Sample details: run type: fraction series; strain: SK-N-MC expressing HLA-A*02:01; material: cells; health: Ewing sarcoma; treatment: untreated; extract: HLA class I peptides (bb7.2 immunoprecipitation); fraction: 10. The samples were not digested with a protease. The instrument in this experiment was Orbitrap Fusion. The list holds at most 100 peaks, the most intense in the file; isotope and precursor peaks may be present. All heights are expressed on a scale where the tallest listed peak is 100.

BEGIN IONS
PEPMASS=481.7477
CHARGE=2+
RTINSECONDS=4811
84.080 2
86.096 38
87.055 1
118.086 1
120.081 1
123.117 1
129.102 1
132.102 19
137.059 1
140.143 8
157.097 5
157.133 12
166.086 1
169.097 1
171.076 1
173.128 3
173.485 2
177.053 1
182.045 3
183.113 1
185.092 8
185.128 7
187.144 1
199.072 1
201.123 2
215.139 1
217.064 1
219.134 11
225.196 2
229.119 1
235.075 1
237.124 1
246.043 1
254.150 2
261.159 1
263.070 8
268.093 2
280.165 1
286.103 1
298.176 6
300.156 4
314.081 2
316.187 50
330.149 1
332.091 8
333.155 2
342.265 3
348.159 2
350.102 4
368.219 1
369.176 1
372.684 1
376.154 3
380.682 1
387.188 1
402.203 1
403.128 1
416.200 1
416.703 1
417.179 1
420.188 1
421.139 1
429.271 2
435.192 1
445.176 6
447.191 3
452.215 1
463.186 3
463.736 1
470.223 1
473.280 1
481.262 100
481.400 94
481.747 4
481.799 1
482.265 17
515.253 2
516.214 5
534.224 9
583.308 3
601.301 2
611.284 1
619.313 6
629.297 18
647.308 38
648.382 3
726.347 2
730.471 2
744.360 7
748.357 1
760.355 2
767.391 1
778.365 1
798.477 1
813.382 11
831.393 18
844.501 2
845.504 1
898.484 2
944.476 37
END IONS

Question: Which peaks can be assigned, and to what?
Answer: y(1) +L at 132.102 | y(2) +S at 219.134 | y(3) +P at 316.187 | y(4) +L at 429.271 | y(7) +DM[+15.9949]S at 778.365 | b(2) +AL at 185.128 | b(3) +D at 300.156 | b(4) +M[+15.9949] at 447.191 | b(5) +S at 534.224 | b(6) +L at 647.308 | b(7) +P at 744.360 | b(8) +S at 831.393 | y(2)-H2O at 201.123 | y(3)-H2O at 298.176 | y(7)-H2O at 760.355 | b(5)-CH4SO at 470.223 | b(5)-H2O at 516.214 | b(6)-CH4SO at 583.308 | b(6)-H2O at 629.297 | b(7)-H2O at 726.347 | b(8)-CH4SO at 767.391 | b(8)-H2O at 813.382 | a(2) at 157.133 | a(6) at 619.313 | prec²⁺ at 481.747 | PS-CO internal at 157.097 | PS internal at 185.092 | M[+15.9949]S-H2O internal at 217.064 | LD internal at 229.119 | M[+15.9949]S internal at 235.075 | DM[+15.9949] internal at 263.070 | M[+15.9949]SL-H2O internal at 330.149 | DM[+15.9949]S-H2O internal at 332.091 | M[+15.9949]SL internal at 348.159 | DM[+15.9949]S internal at 350.102 | LDM[+15.9949] internal at 376.154 | LDM[+15.9949]S internal at 463.186 | imm(L/I) at 86.096

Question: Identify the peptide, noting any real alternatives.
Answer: ALDM[+15.9949]SLPSL (confident)